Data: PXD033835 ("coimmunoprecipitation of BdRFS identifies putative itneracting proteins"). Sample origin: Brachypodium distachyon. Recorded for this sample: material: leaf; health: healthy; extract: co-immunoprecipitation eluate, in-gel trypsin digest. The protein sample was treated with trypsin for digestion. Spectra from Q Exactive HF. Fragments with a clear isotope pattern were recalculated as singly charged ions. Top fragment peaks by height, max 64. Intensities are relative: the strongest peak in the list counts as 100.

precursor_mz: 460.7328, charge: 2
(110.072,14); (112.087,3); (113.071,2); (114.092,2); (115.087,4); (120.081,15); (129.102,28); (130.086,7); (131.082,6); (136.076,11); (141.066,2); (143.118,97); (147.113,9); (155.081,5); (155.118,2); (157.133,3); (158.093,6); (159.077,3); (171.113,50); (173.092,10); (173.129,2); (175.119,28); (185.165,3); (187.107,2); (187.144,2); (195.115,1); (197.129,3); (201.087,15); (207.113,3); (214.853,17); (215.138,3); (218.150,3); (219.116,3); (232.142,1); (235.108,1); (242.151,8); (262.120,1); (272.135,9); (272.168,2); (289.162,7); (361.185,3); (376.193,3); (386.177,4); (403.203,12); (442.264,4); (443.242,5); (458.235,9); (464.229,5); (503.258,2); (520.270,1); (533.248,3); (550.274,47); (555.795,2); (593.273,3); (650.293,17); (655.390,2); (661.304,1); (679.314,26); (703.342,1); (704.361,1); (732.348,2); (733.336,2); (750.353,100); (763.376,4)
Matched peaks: y1 +R = 175.119; y2 +G = 232.142; y3 +G = 289.162; y4 +N = 403.203; y5 +F = 550.274; y6 +E = 679.314; y7 +A = 750.353; b2 +AV = 171.113; b3 +A = 242.151; y1-NH3 = 158.093; y3-NH3 = 272.135; y4-NH3 = 386.177; y5-NH3 = 533.248; y6-H2O = 661.304; y7-H2O = 732.348; a2 = 143.118; int(AE-CO) = 173.092; int(AE) = 201.087; int(FN) = 262.120; imm(R-NH3) = 112.087; imm(F) = 120.081
Leading candidate: AVAEFNGGR
Conf.: firm
Calculated mass: 919.4512 Da
Backbone bonds with an ion: 7 of 8
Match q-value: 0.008
From protein: HTH La-type RNA-binding domain-containing protein (LOC100831659, I1I957)
Protein positions: 261-269
Protein's organism: Brachypodium distachyon
Order taken from the database: A1-V2